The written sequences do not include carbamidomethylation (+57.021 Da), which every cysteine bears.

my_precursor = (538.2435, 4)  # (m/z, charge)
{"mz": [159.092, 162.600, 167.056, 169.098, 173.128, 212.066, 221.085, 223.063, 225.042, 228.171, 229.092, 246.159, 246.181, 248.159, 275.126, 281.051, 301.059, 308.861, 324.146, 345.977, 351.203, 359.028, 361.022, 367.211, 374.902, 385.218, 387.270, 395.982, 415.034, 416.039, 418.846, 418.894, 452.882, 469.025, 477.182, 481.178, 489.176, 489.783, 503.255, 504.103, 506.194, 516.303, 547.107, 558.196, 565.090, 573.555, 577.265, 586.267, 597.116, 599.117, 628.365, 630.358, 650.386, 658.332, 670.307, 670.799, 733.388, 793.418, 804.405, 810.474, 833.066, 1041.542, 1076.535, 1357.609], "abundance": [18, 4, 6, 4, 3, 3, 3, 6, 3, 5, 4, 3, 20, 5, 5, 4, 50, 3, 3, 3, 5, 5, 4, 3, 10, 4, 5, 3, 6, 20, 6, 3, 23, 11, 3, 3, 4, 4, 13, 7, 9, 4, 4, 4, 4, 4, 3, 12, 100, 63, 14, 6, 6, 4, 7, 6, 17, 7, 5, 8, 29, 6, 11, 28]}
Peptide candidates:
#1 NNNYSSIWCNDHFIHTK | fairly confident
Molecular formula: C94H132N28O29S
Share of listed intensity explained: 16%
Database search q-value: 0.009
Measured neutral mass: 2148.945 Da
Interpreted peaks: 159.092 [imm(W)] | 212.066 [b2-NH3] | 229.092 [b2] | 248.159 [y2] | 367.211 [y3-H2O] | 385.218 [y3] | 489.176 [b4-NH3] | 506.194 [b4] | 577.265 [y9-H2O++] | 586.267 [y9++] | 670.307 [y10-H2O++] | 670.799 [y10-NH3++] | 1357.609 [y10]

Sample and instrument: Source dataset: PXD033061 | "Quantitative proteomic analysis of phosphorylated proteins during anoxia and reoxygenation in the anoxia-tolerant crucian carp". Taxonomy: Carassius carassius. The study asks how protein phosphorylation in the brain and liver of the anoxia-tolerant crucian carp changes during anoxia and reoxygenation. Fish were kept 5 days in normoxia, 5 days in anoxia, or 5 days in anoxia followed by 1 day of reoxygenation, and phosphopeptides were quantified label-free. This deposit holds only brain runs. The proteins had been digested by trypsin. Recorded on Q Exactive.